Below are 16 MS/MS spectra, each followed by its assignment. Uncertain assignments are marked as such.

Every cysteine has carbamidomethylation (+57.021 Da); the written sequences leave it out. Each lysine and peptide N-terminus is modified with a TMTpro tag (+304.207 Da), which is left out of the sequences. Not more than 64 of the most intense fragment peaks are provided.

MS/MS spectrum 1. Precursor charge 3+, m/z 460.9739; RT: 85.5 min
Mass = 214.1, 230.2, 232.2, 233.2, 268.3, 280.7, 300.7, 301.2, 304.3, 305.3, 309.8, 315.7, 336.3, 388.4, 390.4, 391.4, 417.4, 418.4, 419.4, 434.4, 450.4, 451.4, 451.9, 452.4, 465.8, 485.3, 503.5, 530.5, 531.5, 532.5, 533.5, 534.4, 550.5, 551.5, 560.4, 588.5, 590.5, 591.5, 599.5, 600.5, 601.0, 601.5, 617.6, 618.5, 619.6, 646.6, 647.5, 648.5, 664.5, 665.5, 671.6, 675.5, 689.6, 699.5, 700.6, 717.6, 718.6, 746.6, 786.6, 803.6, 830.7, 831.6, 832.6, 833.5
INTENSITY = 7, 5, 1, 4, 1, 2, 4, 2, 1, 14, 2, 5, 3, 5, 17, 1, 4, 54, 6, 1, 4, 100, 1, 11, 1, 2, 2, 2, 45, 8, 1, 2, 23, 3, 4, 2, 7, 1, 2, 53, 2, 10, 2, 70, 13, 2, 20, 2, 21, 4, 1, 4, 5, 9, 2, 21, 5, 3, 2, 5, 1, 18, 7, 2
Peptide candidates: {"ILSVNVK": "99%"}
Modified residues: only the fixed ones
Monoisotopic mass: 1379.8997 Da
Error: +0.1 ppm
Explained intensity: 77%
Order not shown by the fragments: none
Fragment annotation: 451.4 y1, 550.5 y2, 664.5 y3, 418.4 b1, 531.5 b2, 618.5 b3, 717.6 b4, 831.6 b5, 647.5 y3-NH3, 746.6 y4-NH3, 600.5 b3-H2O, 699.5 b4-H2O, 390.4 a1, 503.5 a2, 590.5 a3, 419.4 b1 isotope, 551.5 y2 isotope, 619.6 b3 isotope, 648.5 y3-NH3 isotope, 665.5 y3 isotope, 700.6 b4-H2O isotope, 718.6 b4 isotope

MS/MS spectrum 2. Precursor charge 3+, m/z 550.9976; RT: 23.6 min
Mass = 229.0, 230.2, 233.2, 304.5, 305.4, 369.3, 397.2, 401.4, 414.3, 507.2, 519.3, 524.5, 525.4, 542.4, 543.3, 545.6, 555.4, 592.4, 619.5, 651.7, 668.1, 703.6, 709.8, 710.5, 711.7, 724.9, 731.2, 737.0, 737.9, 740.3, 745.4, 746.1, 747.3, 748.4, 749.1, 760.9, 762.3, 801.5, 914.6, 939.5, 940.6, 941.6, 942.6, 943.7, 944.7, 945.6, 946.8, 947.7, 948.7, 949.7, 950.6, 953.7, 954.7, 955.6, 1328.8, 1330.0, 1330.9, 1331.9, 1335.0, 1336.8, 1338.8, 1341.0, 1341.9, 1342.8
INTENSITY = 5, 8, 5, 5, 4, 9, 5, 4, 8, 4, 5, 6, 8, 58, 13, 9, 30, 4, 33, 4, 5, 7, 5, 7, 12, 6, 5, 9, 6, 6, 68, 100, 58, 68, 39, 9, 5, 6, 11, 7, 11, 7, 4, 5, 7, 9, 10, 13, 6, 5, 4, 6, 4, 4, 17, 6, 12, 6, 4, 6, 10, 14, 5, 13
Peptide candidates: {"KLSGDQPAAR": "99%"}
Modified residues: only the fixed ones
Monoisotopic mass: 1649.9710 Da
Error: -0.0 ppm
Explained intensity: 23%
From protein: Treacle protein (TCOF1, Q13428)
Order not shown by the fragments: S3-D5, A9-R10
Fragment annotation: 414.3 y4, 542.4 y5, 801.5 y8, 401.4 y8++, 914.6 y9, 369.3 b1++, 555.4 b5++, 619.5 b6++, 1335.0 b7, 668.1 b7++, 703.6 b8++, 397.2 y4-NH3, 543.3 y5 isotope

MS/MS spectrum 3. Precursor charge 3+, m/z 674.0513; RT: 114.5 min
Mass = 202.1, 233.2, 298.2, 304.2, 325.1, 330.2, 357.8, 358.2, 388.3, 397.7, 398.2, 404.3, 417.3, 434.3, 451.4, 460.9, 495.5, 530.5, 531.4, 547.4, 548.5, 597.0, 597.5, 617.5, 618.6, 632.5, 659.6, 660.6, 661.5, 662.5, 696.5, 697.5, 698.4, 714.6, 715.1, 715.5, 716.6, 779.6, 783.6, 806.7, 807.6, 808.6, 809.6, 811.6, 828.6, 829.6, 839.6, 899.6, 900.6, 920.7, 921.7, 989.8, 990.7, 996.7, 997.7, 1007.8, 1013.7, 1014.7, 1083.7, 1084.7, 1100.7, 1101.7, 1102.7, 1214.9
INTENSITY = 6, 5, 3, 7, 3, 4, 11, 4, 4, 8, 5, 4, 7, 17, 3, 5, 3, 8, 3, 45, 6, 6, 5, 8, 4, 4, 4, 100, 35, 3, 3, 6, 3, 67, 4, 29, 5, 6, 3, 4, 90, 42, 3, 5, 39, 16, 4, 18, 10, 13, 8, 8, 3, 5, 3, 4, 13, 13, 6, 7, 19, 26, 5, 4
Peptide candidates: {"ELLFLSNANPSLLER": "99%"}
Modified residues: only the fixed ones
Monoisotopic mass: 2019.1325 Da
Error: -0.2 ppm
Explained intensity: 78%
From protein: Small ribosomal subunit protein mS29 (DAP3, P51398)
Order not shown by the fragments: E14-R15
Fragment annotation: 304.2 y2, 417.3 y3, 530.5 y4, 617.5 y5, 714.6 y6, 357.8 y6++, 828.6 y7, 899.6 y8, 1013.7 y9, 1100.7 y10, 434.3 b1, 547.4 b2, 660.6 b3, 807.6 b4, 920.7 b5, 1007.8 b6, 597.0 b8++, 696.5 y6-H2O, 697.5 y6-NH3, 996.7 y9-NH3, 1083.7 y10-NH3, 989.8 b6-H2O, 632.5 a3, 779.6 a4, 531.4 y4 isotope, 548.5 b2 isotope, 618.6 y5 isotope, 661.5 b3 isotope, 698.4 y6-NH3 isotope, 808.6 b4 isotope, 829.6 y7 isotope, 900.6 y8 isotope, 921.7 b5 isotope, 990.7 b6-H2O isotope, 997.7 y9-NH3 isotope

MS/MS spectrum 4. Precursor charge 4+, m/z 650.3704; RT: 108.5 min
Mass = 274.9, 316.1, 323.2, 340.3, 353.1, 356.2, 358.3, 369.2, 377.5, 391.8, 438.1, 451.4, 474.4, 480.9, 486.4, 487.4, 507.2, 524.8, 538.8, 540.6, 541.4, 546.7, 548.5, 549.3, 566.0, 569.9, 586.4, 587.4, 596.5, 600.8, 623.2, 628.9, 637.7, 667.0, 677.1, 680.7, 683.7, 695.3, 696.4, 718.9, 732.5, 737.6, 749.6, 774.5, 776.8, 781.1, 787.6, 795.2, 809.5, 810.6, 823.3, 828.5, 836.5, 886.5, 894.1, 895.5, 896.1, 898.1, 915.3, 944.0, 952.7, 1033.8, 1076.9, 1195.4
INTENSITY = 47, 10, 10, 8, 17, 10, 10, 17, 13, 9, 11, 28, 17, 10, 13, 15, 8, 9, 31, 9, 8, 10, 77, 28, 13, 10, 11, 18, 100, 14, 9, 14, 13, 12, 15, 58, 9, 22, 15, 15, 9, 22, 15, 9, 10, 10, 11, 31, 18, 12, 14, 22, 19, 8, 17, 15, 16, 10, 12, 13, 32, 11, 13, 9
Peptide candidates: {"KPIEDPANDTVDFPK": "99%"}
Modified residues: only the fixed ones
Monoisotopic mass: 2597.4523 Da
Error: +0.1 ppm
Explained intensity: 43%
From protein: Catenin delta-1 (CTNND1, O60716)
Order not shown by the fragments: K1-I3, P6-A7, N8-D9, T10-D12
Fragment annotation: 451.4 y1, 548.5 y2, 274.9 y2++, 474.4 b3++, 1076.9 b4, 538.8 b4++, 596.5 b5++, 680.7 b7++, 795.2 b9++, 952.7 b12++, 737.6 b1 or b8++, 549.3 y2 isotope

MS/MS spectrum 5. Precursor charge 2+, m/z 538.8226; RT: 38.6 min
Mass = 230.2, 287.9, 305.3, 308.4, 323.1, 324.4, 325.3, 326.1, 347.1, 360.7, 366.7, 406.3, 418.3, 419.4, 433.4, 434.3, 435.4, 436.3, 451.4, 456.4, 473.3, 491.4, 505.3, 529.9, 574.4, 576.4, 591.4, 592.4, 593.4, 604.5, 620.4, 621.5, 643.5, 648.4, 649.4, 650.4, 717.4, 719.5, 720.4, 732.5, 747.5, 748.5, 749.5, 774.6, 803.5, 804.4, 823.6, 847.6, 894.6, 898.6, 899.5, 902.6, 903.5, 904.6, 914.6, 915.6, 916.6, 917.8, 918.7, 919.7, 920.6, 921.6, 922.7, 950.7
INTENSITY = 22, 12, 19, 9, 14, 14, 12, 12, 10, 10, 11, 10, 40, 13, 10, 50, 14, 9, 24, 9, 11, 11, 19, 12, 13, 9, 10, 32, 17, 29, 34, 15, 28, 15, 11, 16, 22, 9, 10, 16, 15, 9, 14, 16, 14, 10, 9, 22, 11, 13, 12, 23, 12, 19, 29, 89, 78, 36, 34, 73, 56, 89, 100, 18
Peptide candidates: {"EGLLGQR": "90%"}
Modified residues: only the fixed ones
Monoisotopic mass: 1075.6310 Da
Error: -0.4 ppm
Explained intensity: 17%
From protein: Monofunctional C1-tetrahydrofolate synthase, mitochondrial (MTHFD1L, Q6UB35)
Order not shown by the fragments: none
Fragment annotation: 643.5 y6, 434.3 b1, 491.4 b2, 604.5 b3, 717.4 b4, 774.6 b5, 902.6 b6, 406.3 a1, 576.4 a3, 473.3 y4 or b2-H2O, 529.9 precursor-H2O++, 435.4 b1 isotope, 903.5 b6 isotope

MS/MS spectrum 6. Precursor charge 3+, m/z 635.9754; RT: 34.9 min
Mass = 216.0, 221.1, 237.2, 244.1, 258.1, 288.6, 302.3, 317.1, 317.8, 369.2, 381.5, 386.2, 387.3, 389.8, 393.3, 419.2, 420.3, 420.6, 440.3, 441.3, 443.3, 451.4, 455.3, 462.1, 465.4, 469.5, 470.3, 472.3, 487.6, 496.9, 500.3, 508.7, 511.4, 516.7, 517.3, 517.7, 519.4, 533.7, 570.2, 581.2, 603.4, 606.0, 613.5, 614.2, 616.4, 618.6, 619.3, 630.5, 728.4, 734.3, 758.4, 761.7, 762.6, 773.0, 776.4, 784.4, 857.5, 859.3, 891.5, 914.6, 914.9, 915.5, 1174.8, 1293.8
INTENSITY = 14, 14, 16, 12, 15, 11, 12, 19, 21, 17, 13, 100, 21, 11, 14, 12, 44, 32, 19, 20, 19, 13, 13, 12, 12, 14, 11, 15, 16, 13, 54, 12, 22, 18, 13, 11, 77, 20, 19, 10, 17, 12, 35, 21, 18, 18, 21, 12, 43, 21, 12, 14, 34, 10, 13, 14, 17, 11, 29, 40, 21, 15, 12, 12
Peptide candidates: {"DVDQETGEDLNPNR": "99%"}
Modified residues: only the fixed ones
Monoisotopic mass: 1904.9037 Da
Error: +0.4 ppm
Explained intensity: 42%
From protein: ATP-dependent RNA helicase DHX8 (DHX8, Q14562)
Order not shown by the fragments: D3-Q4, P12-R14
Fragment annotation: 386.2 y3, 500.3 y4, 613.5 y5, 728.4 y6, 857.5 y7, 914.6 y8, 508.7 y9++, 420.3 b1, 519.4 b2, 762.6 b4, 891.5 b5, 1293.8 b9, 369.2 y3-NH3, 616.4 b3-H2O, 387.3 y3 isotope

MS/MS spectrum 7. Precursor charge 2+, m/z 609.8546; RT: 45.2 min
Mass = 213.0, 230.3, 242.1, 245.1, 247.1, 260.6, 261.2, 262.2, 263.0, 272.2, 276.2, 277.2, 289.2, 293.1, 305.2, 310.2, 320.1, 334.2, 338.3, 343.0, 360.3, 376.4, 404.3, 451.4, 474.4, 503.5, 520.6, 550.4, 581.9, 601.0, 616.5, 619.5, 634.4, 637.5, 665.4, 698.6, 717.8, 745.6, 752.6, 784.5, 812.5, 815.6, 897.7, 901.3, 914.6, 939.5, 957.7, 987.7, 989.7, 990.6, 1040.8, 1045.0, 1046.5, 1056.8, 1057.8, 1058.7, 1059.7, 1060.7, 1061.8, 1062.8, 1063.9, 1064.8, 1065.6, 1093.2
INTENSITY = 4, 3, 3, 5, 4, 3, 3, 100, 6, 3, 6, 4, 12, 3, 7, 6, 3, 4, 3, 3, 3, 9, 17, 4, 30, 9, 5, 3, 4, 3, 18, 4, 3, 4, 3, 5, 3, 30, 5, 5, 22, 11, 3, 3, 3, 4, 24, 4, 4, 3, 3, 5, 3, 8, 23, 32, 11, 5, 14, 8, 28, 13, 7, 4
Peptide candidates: {"VVLEPDSR": "98%"}
Modified residues: only the fixed ones
Monoisotopic mass: 1217.6940 Da
Error: +0.5 ppm
Explained intensity: 43%
From protein: RNA-binding protein 27 (RBM27, Q9P2N5)
Order not shown by the fragments: P5-D6, S7-R8
Fragment annotation: 262.2 y2, 474.4 y4, 815.6 y7, 404.3 b1, 503.5 b2, 616.5 b3, 745.6 b4, 957.7 b6, 360.3 y3-NH3, 698.6 y6-H2O, 376.4 a1

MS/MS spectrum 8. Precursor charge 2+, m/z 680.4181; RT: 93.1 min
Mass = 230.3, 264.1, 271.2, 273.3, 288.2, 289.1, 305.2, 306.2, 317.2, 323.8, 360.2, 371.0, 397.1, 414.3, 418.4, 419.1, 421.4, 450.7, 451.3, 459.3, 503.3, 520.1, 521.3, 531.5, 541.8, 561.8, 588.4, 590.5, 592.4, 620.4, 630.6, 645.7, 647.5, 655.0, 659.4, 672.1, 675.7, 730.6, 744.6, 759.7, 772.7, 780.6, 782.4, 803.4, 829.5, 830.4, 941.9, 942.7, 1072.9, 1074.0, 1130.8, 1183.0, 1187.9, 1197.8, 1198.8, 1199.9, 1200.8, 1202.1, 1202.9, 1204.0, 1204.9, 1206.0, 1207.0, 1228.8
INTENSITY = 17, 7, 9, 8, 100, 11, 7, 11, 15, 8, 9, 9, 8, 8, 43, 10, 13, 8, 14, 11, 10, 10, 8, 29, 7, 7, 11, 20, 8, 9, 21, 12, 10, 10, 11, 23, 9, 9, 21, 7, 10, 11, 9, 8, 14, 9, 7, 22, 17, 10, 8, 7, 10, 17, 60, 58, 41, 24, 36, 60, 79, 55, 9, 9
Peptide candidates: {"LIVNVNDLR": "60%", "something unlisted": "40%"}
Fragment annotation: 288.2 y2, 829.5 y7, 942.7 y8, 418.4 b1, 531.5 b2, 630.6 b3, 744.6 b4, 1072.9 b7, 271.2 y2-NH3, 830.4 y7 isotope, 1074.0 b7 isotope

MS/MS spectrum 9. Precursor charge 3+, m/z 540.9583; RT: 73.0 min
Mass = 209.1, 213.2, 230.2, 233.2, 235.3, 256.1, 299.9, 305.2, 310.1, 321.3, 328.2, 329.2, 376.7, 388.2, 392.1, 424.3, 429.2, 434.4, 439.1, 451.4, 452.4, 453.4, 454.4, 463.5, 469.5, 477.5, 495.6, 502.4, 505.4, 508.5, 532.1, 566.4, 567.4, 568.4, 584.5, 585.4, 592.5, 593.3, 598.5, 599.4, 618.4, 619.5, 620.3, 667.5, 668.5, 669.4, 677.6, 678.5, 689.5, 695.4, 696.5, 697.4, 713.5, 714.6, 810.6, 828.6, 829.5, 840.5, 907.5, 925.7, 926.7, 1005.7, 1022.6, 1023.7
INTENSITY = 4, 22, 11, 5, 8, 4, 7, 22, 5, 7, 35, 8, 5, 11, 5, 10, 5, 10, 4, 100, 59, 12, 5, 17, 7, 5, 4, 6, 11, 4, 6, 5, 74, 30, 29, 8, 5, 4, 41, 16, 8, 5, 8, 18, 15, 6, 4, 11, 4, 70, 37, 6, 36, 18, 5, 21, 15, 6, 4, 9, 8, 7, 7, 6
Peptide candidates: {"FDQPDDFK picked at isotope +1": "90%"}
Modified residues: only the fixed ones
Monoisotopic mass: 1618.8488 Da
Explained intensity: 57%
Order not shown by the fragments: F1-D2
Fragment annotation: 451.4 y1, 598.5 y2, 299.9 y2++, 713.5 y3, 828.6 y4, 925.7 y5, 463.5 y5++, 567.4 b2, 695.4 b3, 907.5 b5, 1022.6 b6, 434.4 y1-NH3, 678.5 b3-NH3, 424.3 a1, 667.5 a3, 568.4 b2 isotope, 599.4 y2 isotope, 696.5 b3 isotope, 714.6 y3 isotope, 829.5 y4 isotope

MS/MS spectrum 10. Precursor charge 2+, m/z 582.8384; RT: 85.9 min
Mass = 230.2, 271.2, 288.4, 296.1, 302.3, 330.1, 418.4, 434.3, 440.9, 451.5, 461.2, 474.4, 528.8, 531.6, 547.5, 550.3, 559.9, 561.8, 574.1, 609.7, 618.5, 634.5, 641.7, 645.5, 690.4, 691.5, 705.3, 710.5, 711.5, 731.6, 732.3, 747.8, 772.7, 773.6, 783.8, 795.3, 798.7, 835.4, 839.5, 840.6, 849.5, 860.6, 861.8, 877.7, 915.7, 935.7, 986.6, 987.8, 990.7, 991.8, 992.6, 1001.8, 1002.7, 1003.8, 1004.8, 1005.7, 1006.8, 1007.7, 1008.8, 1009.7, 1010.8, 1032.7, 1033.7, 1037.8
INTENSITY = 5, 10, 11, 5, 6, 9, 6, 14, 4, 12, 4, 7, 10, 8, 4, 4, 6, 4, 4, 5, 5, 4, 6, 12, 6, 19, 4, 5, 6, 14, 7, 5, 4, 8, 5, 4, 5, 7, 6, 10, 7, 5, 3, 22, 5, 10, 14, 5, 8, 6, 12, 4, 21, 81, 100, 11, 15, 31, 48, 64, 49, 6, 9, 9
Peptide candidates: {"ELSGWLR": "90%"}
Modified residues: only the fixed ones
Monoisotopic mass: 1163.6623 Da
Error: -0.1 ppm
Explained intensity: 16%
From protein: Tight junction protein 2 (TJP2, Q9UDY2)
Order not shown by the fragments: none
Fragment annotation: 288.4 y2, 474.4 y3, 531.6 y4, 618.5 y5, 731.6 y6, 434.3 b1, 547.5 b2, 634.5 b3, 691.5 b4, 877.7 b5, 990.7 b6, 271.2 y2-NH3, 574.1 precursor-H2O++, 991.8 b6 isotope

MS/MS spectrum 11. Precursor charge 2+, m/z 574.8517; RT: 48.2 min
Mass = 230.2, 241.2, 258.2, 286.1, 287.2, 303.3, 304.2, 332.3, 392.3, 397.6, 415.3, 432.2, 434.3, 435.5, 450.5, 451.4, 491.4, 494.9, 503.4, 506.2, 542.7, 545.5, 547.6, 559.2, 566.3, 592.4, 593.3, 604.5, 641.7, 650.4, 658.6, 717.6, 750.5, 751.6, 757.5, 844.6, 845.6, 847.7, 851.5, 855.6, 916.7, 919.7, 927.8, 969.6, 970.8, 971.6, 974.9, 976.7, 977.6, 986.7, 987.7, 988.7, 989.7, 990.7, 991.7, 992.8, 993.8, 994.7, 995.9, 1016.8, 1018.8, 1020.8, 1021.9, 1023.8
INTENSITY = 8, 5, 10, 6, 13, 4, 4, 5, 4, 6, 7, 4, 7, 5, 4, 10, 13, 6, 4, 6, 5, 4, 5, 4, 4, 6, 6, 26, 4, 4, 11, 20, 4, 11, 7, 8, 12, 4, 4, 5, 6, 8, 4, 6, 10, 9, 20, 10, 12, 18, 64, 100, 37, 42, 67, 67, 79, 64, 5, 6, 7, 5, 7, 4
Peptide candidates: {"SVLLQER": "90%"}
Modified residues: only the fixed ones
Monoisotopic mass: 1147.6886 Da
Error: +0.2 ppm
Explained intensity: 13%
Order not shown by the fragments: E6-R7
Fragment annotation: 304.2 y2, 432.2 y3, 545.5 y4, 658.6 y5, 757.5 y6, 392.3 b1, 491.4 b2, 604.5 b3, 717.6 b4, 845.6 b5, 287.2 y2-NH3, 415.3 y3-NH3

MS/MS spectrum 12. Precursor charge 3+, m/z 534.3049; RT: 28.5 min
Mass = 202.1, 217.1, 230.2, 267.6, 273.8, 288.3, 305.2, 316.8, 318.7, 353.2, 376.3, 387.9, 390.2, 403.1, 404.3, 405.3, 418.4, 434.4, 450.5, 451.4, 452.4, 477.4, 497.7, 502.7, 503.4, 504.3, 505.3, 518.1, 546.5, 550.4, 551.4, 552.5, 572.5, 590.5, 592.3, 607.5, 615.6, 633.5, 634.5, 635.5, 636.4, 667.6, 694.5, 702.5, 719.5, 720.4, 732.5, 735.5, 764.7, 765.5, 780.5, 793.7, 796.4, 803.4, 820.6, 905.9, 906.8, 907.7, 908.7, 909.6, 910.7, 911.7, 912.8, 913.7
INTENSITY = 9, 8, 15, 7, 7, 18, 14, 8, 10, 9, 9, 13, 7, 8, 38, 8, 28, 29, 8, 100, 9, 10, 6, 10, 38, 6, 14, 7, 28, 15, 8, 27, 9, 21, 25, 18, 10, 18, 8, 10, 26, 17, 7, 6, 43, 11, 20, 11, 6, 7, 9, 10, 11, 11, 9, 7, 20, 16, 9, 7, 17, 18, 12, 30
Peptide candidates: {"IQSCNSGVK": "98%"}
Modified residues: only the fixed ones
Monoisotopic mass: 1599.8900 Da
Error: +1.8 ppm
Explained intensity: 33%
From protein: PHD finger protein 3 (PHF3, Q92576)
Order not shown by the fragments: none
Fragment annotation: 451.4 y1, 550.4 y2, 607.5 y3, 694.5 y4, 404.3 y5++, 418.4 b1, 546.5 b2, 273.8 b2++, 633.5 b3, 434.4 y1-NH3, 590.5 y3-NH3, 452.4 y1 isotope, 634.5 b3 isotope

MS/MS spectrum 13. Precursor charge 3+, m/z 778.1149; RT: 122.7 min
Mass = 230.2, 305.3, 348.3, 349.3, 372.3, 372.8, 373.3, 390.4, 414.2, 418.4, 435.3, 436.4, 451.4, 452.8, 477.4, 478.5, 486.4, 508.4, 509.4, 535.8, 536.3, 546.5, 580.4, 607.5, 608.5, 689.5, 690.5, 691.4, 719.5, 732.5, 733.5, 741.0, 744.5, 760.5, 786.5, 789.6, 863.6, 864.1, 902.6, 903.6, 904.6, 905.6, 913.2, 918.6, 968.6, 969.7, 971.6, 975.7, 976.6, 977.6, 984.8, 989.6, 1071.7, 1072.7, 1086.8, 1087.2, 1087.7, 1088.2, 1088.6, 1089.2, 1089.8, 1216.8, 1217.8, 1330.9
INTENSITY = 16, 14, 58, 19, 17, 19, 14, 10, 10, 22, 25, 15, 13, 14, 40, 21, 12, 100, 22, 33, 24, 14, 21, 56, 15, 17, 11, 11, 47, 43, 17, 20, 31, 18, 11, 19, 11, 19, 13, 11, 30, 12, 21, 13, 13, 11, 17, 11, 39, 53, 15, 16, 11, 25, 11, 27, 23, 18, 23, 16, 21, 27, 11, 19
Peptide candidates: {"LQGEGLSVAGIVCHVGK": "99%"}
Modified residues: only the fixed ones
Monoisotopic mass: 2331.3230 Da
Error: -0.0 ppm
Explained intensity: 44%
From protein: Dehydrogenase/reductase SDR family member 2, mitochondrial (DHRS2, Q13268)
Order not shown by the fragments: G3-E4, I11-V12
Fragment annotation: 451.4 y1, 508.4 y2, 607.5 y3, 744.5 y4, 372.8 y4++, 904.6 y5, 418.4 b1, 546.5 b2, 732.5 b4, 789.6 b5, 902.6 b6, 989.6 b7, 1088.6 b8, 580.4 b9++, 1216.8 b10, 863.6 b14++, 913.2 b15++, 971.6 b7-H2O, 535.8 b8-H2O++, 390.4 a1, 509.4 y2 isotope, 608.5 y3 isotope, 733.5 b4 isotope, 905.6 y5 isotope, 1217.8 b10 isotope

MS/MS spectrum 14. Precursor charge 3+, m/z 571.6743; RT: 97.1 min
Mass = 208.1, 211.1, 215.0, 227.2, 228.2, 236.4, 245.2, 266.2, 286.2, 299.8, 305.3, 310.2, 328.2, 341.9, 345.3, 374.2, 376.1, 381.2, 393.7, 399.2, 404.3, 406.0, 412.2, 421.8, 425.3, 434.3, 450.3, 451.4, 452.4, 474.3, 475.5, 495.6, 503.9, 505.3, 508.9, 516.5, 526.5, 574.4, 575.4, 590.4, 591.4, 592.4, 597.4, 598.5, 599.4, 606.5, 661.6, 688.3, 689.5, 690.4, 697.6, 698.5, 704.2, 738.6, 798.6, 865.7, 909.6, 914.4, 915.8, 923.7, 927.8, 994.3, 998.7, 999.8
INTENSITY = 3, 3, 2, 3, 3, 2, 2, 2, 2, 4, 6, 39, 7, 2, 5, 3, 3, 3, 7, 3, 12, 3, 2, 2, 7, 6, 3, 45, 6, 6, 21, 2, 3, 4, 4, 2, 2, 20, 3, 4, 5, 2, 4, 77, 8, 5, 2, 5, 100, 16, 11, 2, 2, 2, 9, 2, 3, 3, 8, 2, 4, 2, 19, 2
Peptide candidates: {"VAVDPETVFK": "99%"}
Modified residues: only the fixed ones
Monoisotopic mass: 1712.0006 Da
Error: +0.3 ppm
Explained intensity: 65%
Order not shown by the fragments: none
Fragment annotation: 451.4 y1, 598.5 y2, 697.6 y3, 798.6 y4, 927.8 y5, 404.3 b1, 475.5 b2, 574.4 b3, 689.5 b4, 915.8 b6, 998.7 b7-H2O, 452.4 y1 isotope, 575.4 b3 isotope, 599.4 y2 isotope, 690.4 b4 isotope, 698.5 y3 isotope, 999.8 b7-H2O isotope

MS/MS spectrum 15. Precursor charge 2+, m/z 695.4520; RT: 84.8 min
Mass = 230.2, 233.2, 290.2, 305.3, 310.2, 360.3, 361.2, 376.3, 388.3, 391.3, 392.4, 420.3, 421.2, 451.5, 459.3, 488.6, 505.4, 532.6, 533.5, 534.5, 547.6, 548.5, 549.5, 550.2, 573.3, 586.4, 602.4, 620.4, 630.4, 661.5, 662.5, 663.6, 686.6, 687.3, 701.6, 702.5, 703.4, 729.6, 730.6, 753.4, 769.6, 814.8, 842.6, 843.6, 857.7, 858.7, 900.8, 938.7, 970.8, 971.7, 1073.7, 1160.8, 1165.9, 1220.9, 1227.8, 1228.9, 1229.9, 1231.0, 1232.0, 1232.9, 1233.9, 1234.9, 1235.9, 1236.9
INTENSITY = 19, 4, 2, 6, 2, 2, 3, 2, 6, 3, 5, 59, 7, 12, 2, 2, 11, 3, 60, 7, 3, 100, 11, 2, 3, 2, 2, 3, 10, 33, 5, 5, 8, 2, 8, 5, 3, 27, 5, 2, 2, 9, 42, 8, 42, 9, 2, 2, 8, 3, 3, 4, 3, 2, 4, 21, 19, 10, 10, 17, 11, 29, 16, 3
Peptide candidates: {"DIPVLPK": "99%"}
Modified residues: only the fixed ones
Monoisotopic mass: 1388.8888 Da
Error: +0.4 ppm
Explained intensity: 65%
From protein: Mucin-like protein 1 (MUCL1, Q96DR8)
Order not shown by the fragments: none
Fragment annotation: 451.5 y1, 548.5 y2, 661.5 y3, 857.7 y5, 970.8 y6, 420.3 b1, 533.5 b2, 630.4 b3, 729.6 b4, 842.6 b5, 392.4 a1, 505.4 a2, 602.4 a3, 701.6 a4, 686.6 precursor-H2O++, 421.2 b1 isotope, 534.5 b2 isotope, 549.5 y2 isotope, 662.5 y3 isotope, 730.6 b4 isotope, 843.6 b5 isotope, 858.7 y5 isotope, 971.7 y6 isotope

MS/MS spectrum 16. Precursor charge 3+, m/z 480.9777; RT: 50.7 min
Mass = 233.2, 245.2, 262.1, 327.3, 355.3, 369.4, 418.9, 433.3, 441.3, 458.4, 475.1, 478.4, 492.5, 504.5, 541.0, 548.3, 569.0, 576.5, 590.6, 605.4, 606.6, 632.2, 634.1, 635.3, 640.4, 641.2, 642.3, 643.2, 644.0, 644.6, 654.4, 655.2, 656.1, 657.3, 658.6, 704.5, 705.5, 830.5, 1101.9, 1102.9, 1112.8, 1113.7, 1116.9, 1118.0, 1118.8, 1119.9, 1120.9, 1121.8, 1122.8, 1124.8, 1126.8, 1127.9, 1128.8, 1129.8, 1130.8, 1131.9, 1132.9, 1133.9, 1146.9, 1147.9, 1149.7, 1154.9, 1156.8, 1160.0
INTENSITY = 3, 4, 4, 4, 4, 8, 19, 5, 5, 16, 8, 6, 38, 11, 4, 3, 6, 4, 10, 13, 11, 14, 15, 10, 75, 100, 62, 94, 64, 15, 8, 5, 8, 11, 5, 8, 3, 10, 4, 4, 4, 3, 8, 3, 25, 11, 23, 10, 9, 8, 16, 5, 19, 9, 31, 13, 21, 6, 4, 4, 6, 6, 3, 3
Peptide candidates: {"KVFPVSR": "90%"}
Modified residues: only the fixed ones
Monoisotopic mass: 1439.9110 Da
Error: +0.2 ppm
Explained intensity: 16%
From protein: GTPase Era, mitochondrial (ERAL1, O75616)
Order not shown by the fragments: none
Fragment annotation: 262.1 y2, 458.4 y4, 605.4 y5, 704.5 y6, 369.4 b1++, 418.9 b2++, 492.5 b3++, 541.0 b4++, 590.6 b5++, 634.1 b6++, 245.2 y2-NH3, 475.1 precursor-H2O+++, 705.5 y6 isotope

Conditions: Biological source: Homo sapiens. Dynein immunoprecipitation; on-bead reduction, alkylation, trypsin digestion; TMTpro 18plex labelling, pooled, high-pH reverse-phase fractionation; nanoLC C18 on Orbitrap Eclipse with FAIMS (three compensation voltages), real-time search SPS-MS3 reporter quantification. The digestion used trypsin. Run on Orbitrap Eclipse, fragmented with HCD. MS2 resolution: low (0.5 m/z tolerance).